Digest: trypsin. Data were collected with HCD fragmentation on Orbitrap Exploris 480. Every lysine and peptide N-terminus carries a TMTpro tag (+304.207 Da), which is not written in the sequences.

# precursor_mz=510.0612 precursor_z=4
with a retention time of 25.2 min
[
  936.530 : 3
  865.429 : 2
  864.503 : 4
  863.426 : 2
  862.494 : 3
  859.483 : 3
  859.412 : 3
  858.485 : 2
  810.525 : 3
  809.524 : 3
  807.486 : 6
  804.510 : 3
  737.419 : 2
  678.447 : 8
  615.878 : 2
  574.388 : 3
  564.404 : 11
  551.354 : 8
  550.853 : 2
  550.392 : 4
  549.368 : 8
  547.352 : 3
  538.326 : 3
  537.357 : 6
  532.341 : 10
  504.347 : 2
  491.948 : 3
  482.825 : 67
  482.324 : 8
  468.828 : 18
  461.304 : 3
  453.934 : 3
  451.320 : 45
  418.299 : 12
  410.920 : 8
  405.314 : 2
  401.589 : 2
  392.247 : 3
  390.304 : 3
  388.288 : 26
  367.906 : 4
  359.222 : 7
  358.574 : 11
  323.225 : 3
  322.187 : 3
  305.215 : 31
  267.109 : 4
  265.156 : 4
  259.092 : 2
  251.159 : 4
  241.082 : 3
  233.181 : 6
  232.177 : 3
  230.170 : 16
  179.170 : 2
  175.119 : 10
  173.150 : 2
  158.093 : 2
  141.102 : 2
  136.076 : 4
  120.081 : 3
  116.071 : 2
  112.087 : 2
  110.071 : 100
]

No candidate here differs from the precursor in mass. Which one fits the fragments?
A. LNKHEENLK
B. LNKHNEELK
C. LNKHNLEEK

The peptide is LNKHEENLK (A). Counting the matched b and y ions gives 15 for A, 10 for B and 7 for C.

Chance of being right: 99%
Matched peaks:
m/z 110.071: H immonium
m/z 241.082: internal EE-H2O
m/z 259.092: internal EE
m/z 267.109: internal HE
m/z 305.215: tag ion
m/z 367.906: b4+++
m/z 390.304: a1
m/z 410.920: b5+++
m/z 418.299: b1
m/z 451.320: y1
m/z 453.934: b6+++
m/z 482.825: b3++
m/z 491.948: b7+++
m/z 504.347: a2
m/z 532.341: b2
m/z 547.352: internal NK
m/z 551.354: b4++
m/z 564.404: y2
m/z 615.878: b5++
m/z 678.447: y3
m/z 737.419: b7++
m/z 807.486: y4
m/z 936.530: y5